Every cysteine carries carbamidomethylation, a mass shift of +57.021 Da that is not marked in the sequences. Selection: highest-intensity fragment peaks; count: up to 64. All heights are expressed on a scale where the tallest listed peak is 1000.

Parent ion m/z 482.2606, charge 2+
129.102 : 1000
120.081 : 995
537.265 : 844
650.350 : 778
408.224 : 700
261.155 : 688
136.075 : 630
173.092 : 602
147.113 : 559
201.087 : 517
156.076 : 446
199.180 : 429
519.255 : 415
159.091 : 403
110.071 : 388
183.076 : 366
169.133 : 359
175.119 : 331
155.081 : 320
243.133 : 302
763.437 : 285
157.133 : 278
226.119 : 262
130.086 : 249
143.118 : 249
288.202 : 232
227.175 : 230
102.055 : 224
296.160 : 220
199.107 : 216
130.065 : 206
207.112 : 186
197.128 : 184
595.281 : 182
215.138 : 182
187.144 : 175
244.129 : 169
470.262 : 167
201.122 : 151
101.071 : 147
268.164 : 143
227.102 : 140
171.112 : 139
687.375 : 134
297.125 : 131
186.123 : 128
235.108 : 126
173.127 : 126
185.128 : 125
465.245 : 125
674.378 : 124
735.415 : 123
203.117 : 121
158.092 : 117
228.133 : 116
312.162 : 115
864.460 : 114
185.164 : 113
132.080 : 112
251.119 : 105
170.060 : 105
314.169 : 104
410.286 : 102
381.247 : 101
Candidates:
1) EALLEFNK (99%)
Molecular formula: C44H70N10O14
Mass error: -0.7 ppm
Explained intensity: 57%
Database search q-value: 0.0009
Observed mass: 962.507 Da
Fragment annotation: y1 147.113; y2 261.155; y3 408.224; y4 537.265; y5 650.350; y6 763.437; b2 201.087; b3 314.169; y1-H2O 129.102; y1-NH3 130.086; y2-NH3 244.129; y4-H2O 519.255; b2-H2O 183.076; b3-H2O 296.160; a1 102.055; a2 173.092; int. AL-CO 157.133; int. AL 185.128; int. LL-CO 199.180; int. LE-CO 215.138; int. LL 227.175; int. LE 243.133; Imm-F 120.081

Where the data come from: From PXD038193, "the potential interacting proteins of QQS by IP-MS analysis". organism=Arabidopsis thaliana. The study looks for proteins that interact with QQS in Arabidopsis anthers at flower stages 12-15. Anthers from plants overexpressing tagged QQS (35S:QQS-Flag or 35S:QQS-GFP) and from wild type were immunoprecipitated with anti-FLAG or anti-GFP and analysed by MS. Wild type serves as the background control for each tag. Sample details: material: anthers; time: flower stage 12-15; genotype: wild type; extract: anti-FLAG immunoprecipitation. Protease for the digest: trypsin. Acquired on LTQ with HCD.